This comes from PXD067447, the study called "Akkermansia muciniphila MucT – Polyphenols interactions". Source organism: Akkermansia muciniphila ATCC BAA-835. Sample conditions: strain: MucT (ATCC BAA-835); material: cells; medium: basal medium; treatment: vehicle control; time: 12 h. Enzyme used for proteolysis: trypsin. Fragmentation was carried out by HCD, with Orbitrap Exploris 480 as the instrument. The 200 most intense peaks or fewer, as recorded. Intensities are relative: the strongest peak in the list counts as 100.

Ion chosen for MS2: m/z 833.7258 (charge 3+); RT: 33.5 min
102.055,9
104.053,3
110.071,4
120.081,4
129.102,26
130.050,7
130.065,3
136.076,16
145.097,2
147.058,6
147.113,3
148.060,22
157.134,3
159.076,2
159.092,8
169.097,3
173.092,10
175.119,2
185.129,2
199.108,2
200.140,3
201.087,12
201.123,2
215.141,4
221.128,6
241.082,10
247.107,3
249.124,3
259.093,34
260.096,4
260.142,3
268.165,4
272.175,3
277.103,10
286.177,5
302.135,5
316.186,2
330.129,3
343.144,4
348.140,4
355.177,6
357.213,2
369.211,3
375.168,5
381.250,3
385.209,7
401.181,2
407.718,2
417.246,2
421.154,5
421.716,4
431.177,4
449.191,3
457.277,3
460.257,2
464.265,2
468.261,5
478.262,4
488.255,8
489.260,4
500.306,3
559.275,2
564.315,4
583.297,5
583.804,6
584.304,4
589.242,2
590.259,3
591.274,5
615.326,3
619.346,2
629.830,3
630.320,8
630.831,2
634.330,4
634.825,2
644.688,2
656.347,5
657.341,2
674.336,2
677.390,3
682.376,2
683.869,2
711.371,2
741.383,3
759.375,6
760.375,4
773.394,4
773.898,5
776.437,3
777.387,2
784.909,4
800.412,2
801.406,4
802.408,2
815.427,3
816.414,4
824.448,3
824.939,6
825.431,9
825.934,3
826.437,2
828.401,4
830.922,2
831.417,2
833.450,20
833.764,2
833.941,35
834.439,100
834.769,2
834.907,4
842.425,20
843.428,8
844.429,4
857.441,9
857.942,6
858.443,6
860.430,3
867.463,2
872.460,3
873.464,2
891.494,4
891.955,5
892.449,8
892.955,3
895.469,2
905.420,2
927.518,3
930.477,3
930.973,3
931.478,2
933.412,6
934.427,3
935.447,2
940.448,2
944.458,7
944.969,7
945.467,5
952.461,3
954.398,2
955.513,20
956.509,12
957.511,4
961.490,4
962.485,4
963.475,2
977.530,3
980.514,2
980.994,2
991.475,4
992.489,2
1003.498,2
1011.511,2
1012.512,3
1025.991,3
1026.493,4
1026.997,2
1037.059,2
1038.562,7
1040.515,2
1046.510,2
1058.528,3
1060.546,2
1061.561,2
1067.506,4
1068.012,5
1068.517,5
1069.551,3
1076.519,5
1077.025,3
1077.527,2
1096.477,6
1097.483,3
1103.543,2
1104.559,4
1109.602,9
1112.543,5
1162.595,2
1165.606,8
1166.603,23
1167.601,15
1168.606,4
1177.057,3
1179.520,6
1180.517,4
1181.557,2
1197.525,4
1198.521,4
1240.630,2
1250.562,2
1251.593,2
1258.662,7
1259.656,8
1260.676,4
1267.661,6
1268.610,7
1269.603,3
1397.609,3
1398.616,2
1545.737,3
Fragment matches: 259.09 y2-H2O | 148.06 y1 | 842.43 b7 | 955.51 b8 | 136.08 imm(Y) | 956.51 b8 isotope | 277.10 y2 | 102.06 imm(E) | 857.44 b15²⁺ | 488.26 b4 | 159.09 imm(W) | 843.43 b7 isotope | 130.05 y1-H2O | 944.46 b16²⁺ | 857.94 b15²⁺ isotope | 858.44 b15²⁺ 2nd isotope | 355.18 int(PAW) | 1068.01 b18-H2O²⁺ isotope | 302.14 int(TAE) | 656.35 b6 | 1068.52 b18-H2O²⁺ 2nd isotope | 773.90 b13²⁺ isotope | 468.26 int(LPAW) | 1076.52 b18²⁺ | 375.17 b3 | 489.26 b4 isotope | 1067.51 b18-H2O²⁺ | 957.51 b8 2nd isotope | 421.72 b7²⁺ | 343.14 int(PAC[Propionamide]) | 773.39 b13²⁺ | 844.43 b7 2nd isotope | 348.14 y3 | 260.10 y2-H2O isotope | 1026.49 b17²⁺ isotope | 431.18 y4-H2O | 478.26 b8²⁺ | 927.52 a8 | 449.19 y4 | 260.14 b2 | 330.13 y3-H2O | 1077.03 b18²⁺ isotope | 104.05 imm(M) | 1025.99 b17²⁺ | 1027.00 b17²⁺ 2nd isotope | 954.40 y8 | 357.21 int(KDL) | 460.26 a4 | 935.45 b16-H2O²⁺ | 1077.53 b18²⁺ 2nd isotope
Plausible peptides:
#1 MKDLPAWLPSKDYPAC[Propionamide]YTAEE, moderate
Observed mass: 2498.156 Da